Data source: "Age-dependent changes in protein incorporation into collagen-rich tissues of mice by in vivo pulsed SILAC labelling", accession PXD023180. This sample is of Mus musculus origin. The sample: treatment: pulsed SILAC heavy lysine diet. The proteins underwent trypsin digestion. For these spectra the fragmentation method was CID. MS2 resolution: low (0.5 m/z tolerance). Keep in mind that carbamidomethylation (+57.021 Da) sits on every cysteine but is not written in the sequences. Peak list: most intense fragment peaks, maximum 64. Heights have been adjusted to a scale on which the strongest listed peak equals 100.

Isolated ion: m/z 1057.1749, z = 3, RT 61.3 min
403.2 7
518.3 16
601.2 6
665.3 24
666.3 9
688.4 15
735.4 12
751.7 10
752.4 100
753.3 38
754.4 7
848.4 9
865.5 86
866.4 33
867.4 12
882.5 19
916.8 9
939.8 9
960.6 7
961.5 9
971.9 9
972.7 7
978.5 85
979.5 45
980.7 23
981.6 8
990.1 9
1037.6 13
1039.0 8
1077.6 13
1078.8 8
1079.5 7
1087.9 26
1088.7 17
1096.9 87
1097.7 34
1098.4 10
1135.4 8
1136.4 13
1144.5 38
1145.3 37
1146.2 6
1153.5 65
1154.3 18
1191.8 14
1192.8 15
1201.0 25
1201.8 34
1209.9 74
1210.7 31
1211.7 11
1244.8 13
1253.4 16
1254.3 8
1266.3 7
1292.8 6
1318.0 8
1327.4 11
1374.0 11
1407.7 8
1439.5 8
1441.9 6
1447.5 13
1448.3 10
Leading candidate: YLFDTELSQIQTHVSDTNVILSM[+15.9949]DNNR
Reliability: high
Mods: oxidation on M23; Chemical formula: C135H213N37O49S; Calculated mass: 3168.5034 Da; Mass error: -0.2 ppm; Matched intensity: 64%; Backbone bonds with an ion: 14 of 26; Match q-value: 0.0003; Source protein: Keratin, type II cytoskeletal 1b (Krt77, Q6IFZ6); Protein positions: 304-330; Precursor neutral mass: 3168.503 Da; Residues whose order the peaks leave open: Y1-L2, D4-L7, S8-Q11, T12-S15, N25-R27
Fragment annotation:
y3 403.2
y4 518.3
y5 665.3
y5+i 666.3
y6-NH3 735.4
y6 752.4
y6+i 753.3
y7-NH3 848.4
y7 865.5
y7+i 866.4
b7 882.5
y16^2 916.8
b16^2 939.8
y8-H2O 960.6
y8-NH3 961.5
y8 978.5
y8+i 979.5
b17^2 990.1
y9 1077.6
y9+i 1078.8
b9-H2O 1079.5
b19^2 1096.9
y20^2 1144.5
b20^2 1153.5
b21^2 1209.9
b22^2 1253.4
y11 1292.8
y24^2 1374.0
y12 1407.7
y25^2 1447.5